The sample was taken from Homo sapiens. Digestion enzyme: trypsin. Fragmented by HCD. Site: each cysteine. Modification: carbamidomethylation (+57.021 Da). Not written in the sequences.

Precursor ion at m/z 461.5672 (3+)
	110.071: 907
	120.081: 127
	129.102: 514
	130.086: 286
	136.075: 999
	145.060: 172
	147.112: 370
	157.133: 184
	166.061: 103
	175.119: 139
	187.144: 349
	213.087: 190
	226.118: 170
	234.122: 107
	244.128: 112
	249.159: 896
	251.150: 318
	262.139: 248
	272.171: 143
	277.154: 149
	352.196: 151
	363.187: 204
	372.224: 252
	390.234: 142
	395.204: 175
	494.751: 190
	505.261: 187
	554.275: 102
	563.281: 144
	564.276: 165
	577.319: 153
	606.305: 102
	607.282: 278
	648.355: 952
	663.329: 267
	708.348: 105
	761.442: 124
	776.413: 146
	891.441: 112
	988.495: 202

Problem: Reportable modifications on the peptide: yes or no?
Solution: Yes - carbamylation on the N-terminus.

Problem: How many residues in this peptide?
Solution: 12 residues.

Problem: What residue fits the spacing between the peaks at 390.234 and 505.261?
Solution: The distance between the peaks is 115.027, which fits the residue mass of aspartate (D), 115.027.

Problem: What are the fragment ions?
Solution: {"110.071": "immonium H", "129.102": "y1-H2O", "147.112": "y1", "251.150": "int. LH", "130.086": "y1-NH3", "607.282": "b5", "663.329": "y6", "372.224": "y3-H2O", "262.139": "y2", "988.495": "y9", "213.087": "int. PD", "494.751": "y9++", "505.261": "y4", "395.204": "b3", "145.060": "b1", "776.413": "y7", "563.281": "y10++", "390.234": "y3", "244.128": "y2-H2O", "891.441": "y8", "606.305": "y5", "554.275": "y10-H2O++"}

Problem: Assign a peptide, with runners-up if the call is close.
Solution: (+43.01)-TLHPDLGTDKDK (near certain)

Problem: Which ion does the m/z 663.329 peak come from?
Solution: The signal at m/z 663.329 is annotated y6: the last 6 residues (GTDKDK), charge 1+.

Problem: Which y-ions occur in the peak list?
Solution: y1, y2, y3, y4, y5, y6, y7, y8, y9 and y10.